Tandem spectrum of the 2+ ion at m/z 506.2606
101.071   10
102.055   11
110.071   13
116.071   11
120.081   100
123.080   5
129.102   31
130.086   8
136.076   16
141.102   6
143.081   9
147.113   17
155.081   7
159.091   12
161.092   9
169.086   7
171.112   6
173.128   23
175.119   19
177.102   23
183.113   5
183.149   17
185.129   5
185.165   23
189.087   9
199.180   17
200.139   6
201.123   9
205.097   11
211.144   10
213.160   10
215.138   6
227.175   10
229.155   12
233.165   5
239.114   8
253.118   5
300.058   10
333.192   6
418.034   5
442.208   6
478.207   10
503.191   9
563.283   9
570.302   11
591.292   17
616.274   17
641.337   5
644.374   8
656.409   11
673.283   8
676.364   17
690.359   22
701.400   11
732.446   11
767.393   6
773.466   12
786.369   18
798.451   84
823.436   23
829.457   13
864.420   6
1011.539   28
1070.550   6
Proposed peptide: STFLETWK (confidence 99%)
Modifications: none; Monoisotopic mass: 1010.5073 Da; Precursor error: -0.6 ppm; Matched intensity: 28%; Backbone bonds with an ion: 5 of 7; Observed mass: 1010.507 Da; Order taken from the database: S1-T2, E5-T6
Identified fragments:
m/z 102.06: Imm-E
m/z 120.08: Imm-F
m/z 129.10: y1-H2O
m/z 130.09: y1-NH3
m/z 147.11: y1
m/z 159.09: Imm-W
m/z 161.09: a2
m/z 189.09: b2
m/z 333.19: y2
m/z 563.28: y4
m/z 676.36: y5
m/z 823.44: y6

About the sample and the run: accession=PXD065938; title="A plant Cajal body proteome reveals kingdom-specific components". The origin of the sample is Nicotiana benthamiana. Sample details: material: leaf nuclear fractions and isolated Cajal bodies; extract: fluorescence-activated sorted nuclei and particles, crosslink reversed; method: label-free, Orbitrap Exploris 480, top20 HCD; pooled peak list. Protease used: trypsin. The software merged each recognised isotope cluster into one peak at charge 1.